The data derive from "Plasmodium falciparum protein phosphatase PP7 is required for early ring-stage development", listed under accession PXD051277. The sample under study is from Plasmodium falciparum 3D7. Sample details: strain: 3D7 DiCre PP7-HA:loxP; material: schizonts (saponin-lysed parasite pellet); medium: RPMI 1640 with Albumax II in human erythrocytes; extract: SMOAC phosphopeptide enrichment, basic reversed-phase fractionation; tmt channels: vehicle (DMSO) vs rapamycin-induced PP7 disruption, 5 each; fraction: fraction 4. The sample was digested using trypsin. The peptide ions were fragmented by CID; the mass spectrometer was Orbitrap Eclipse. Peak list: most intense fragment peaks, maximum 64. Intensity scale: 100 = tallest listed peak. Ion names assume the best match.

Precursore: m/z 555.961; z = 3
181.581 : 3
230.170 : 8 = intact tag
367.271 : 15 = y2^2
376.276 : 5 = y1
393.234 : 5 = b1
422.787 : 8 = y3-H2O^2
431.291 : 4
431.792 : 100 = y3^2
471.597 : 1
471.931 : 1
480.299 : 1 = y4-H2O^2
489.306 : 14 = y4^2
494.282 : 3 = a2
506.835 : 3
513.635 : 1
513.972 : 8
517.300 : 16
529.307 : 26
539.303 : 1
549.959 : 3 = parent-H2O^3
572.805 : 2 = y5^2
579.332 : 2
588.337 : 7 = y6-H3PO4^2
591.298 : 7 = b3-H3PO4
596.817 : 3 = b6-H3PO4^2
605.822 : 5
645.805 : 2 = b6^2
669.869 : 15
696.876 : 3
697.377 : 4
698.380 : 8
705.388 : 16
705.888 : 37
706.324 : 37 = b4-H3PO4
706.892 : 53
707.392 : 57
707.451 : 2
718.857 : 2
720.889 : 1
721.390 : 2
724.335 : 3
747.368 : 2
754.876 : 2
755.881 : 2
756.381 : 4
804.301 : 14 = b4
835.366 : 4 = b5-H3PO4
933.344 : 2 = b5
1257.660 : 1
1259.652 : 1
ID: [TMT6plex]-YES[Phospho]DEK[TMT6plex]K[TMT6plex]
Match confidence: 0.99
Formula: C62[13C]12H120N12[15N]3O25P | Calculated mass: 1664.8631 Da | Intensity explained: 45% | Bond coverage: 6 of 6 | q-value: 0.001 | Observed mass: 1664.861 Da | Residues the ladder does not order: none